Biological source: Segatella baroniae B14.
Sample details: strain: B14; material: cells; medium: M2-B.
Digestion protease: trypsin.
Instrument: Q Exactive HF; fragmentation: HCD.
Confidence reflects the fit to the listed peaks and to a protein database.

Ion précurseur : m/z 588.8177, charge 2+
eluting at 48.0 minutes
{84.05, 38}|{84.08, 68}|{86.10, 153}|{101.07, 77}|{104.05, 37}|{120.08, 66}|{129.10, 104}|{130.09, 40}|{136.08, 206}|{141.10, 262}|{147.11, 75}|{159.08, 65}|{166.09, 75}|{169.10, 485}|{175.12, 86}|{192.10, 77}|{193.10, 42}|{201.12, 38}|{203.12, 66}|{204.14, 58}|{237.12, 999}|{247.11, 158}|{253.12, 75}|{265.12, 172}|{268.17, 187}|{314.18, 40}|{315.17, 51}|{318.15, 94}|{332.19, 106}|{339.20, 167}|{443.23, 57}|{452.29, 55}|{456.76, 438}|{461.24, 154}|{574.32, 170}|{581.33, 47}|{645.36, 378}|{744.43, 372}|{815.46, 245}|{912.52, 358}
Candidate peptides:
#1 TYPAVAIEQGK - firm
Molecular formula: C53H85N13O17; Theoretical neutral mass: 1175.6186 Da; Precursor error: +1.9 ppm; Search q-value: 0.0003; Source protein: Putative lipoprotein (PBR_1495, D8DTR1); Taxon: Segatella baroniae
Marked peaks: Imm-E-18 at 84.05; Imm-K-17 at 84.08; Imm-L/I at 86.10; Imm-Q at 101.07; y1-18 at 129.10; y1-17 at 130.09; Imm-Y at 136.08; internal PA-28 at 141.10; y1 at 147.11; internal PA at 169.10; y2 at 204.14; a2 at 237.12; b2-18 at 247.11; b2 at 265.12; internal PAV at 268.17; y6-18^2 at 314.18; y3-17 at 315.17; y3 at 332.19; internal PAVA at 339.20; y4-18 at 443.23; internal PAVAI at 452.29; y9^2 at 456.76; y4 at 461.24; y5 at 574.32; internal PAVAIE at 581.33; y6 at 645.36; y7 at 744.43; y8 at 815.46; y9 at 912.52